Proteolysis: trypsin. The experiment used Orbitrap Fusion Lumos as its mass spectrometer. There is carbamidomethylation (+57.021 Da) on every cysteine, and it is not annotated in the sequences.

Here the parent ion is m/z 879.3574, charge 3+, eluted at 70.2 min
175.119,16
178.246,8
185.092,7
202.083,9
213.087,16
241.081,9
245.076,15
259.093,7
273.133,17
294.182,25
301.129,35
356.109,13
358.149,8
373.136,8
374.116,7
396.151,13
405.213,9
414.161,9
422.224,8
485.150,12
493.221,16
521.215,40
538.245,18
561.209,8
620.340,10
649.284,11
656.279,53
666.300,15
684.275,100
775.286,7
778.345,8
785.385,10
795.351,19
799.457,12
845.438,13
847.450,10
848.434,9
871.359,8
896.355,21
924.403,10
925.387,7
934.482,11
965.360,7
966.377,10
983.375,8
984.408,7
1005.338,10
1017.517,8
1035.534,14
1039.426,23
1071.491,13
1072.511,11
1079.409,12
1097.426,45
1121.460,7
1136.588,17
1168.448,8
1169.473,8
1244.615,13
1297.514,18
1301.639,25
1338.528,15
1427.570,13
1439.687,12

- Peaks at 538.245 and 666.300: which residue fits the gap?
  The separation is 128.055, consistent with glutamine (Q) at residue mass 128.059.

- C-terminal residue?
  Lysine (K)

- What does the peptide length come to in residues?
  21 amino acid residues.

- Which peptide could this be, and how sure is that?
  HYGYYPDSNLEEEDEEQDEFK
P(correct): 99%
Lower-ranked matches: -

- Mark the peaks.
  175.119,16 [?]
178.246,8 [?]
185.092,7 [PD-CO internal]
202.083,9 [SN internal]
213.087,16 [PD internal]
241.081,9 [EE-H2O internal]
245.076,15 [ED internal]
259.093,7 [EE internal]
273.133,17 [a2+]
294.182,25 [y2+]
301.129,35 [b2+]
356.109,13 [EED-H2O internal]
358.149,8 [b3+]
373.136,8 [EQD internal]
374.116,7 [EED internal]
396.151,13 [?]
405.213,9 [y3-H2O+]
414.161,9 [PDSN internal]
422.224,8 [?]
485.150,12 [?]
493.221,16 [a4+]
521.215,40 [b4+]
538.245,18 [y4+]
561.209,8 [?]
620.340,10 [?]
649.284,11 [y5-NH3+]
656.279,53 [a5+]
666.300,15 [y5+]
684.275,100 [b5+]
775.286,7 [?]
778.345,8 [?]
785.385,10 [?]
795.351,19 [y6+]
799.457,12 [?]
845.438,13 [?]
847.450,10 [?]
848.434,9 [?]
871.359,8 [?]
896.355,21 [b7+]
924.403,10 [y7+]
925.387,7 [?]
934.482,11 [?]
965.360,7 [b8-H2O+]
966.377,10 [?]
983.375,8 [b8+]
984.408,7 [?]
1005.338,10 [?]
1017.517,8 [?]
1035.534,14 [?]
1039.426,23 [y8+]
1071.491,13 [?]
1072.511,11 [?]
1079.409,12 [b9-H2O+]
1097.426,45 [b9+]
1121.460,7 [?]
1136.588,17 [?]
1168.448,8 [y9+]
1169.473,8 [?]
1244.615,13 [?]
1297.514,18 [y10+]
1301.639,25 [?]
1338.528,15 [?]
1427.570,13 [?]
1439.687,12 [?]

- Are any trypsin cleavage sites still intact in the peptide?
  No.

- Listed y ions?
  y2, y4, y5, y6, y7, y8, y9 and y10.